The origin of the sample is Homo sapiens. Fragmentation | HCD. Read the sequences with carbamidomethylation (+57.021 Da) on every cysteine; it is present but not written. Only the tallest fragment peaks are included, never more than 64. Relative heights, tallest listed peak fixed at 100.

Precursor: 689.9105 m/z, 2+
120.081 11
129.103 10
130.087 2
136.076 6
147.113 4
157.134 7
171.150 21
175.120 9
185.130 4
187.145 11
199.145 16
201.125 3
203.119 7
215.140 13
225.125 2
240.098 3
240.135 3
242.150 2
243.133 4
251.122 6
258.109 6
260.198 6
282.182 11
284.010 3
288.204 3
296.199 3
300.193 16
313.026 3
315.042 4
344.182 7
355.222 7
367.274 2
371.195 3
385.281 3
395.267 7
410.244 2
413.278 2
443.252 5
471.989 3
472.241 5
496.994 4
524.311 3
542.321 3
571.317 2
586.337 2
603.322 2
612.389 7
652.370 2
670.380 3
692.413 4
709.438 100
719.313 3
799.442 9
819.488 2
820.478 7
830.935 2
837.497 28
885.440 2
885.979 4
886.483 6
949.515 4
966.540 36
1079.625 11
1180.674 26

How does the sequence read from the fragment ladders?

The precursor at m/z 689.9105 with charge 2+ has a neutral mass of 1377.806 Da.

Beginning at water plus a proton (19.018), read the y ions from the C-terminus:
y1 175.120: +156.102 = R
y2 288.204: +113.084 = L/I
y? 612.389: +324.185 = a gap (residues unknown)
y? 709.438: +97.049 = P
y? 837.497: +128.059 = Q
y? 966.540: +129.043 = E
y? 1079.625: +113.085 = L/I
y? 1180.674: +101.049 = T
The gap from the last y ion to the whole peptide (MH+) is 198.14, which corresponds to maybe V + V

b series, N-terminal residue first, counted from a proton (1.007):
b2 199.145: +198.138 = maybe V + V
b3 300.193: +101.048 = T
b4 413.278: +113.085 = L/I
b5 542.321: +129.043 = E
b6 670.380: +128.059 = Q

From these steps alone: [gap 198.138]TLEQP[gap 324.185]LR. Read L as L or I.

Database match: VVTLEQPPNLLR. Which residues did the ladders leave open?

198.138: VV, 198.137 by calculation
324.185: PNL, 324.180 by calculation
The whole peptide comes to 1377.798 Da, against 1377.806 measured.

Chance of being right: 99%
Peaks accounted for: 175.12 y1 | 288.20 y2 | 612.39 y5 | 709.44 y6 | 355.22 y6²⁺ | 837.50 y7 | 966.54 y8 | 1079.63 y9 | 1180.67 y10 | 199.15 b2 | 300.19 b3 | 413.28 b4 | 542.32 b5 | 670.38 b6 | 692.41 y6-NH3 | 820.48 y7-NH3 | 949.52 y8-NH3 | 282.18 b3-H2O | 395.27 b4-H2O | 524.31 b5-H2O | 652.37 b6-H2O | 171.15 a2 | 385.28 a4 | 187.15 internal-TL-CO | 201.13 internal-VT | 215.14 internal-TL | 225.13 internal-LE-H2O | 240.10 internal-EQ-H2O | 243.13 internal-LE | 258.11 internal-EQ | 344.18 internal-TLE | 371.20 internal-LEQ | 443.25 internal-VTLE | 472.24 internal-TLEQ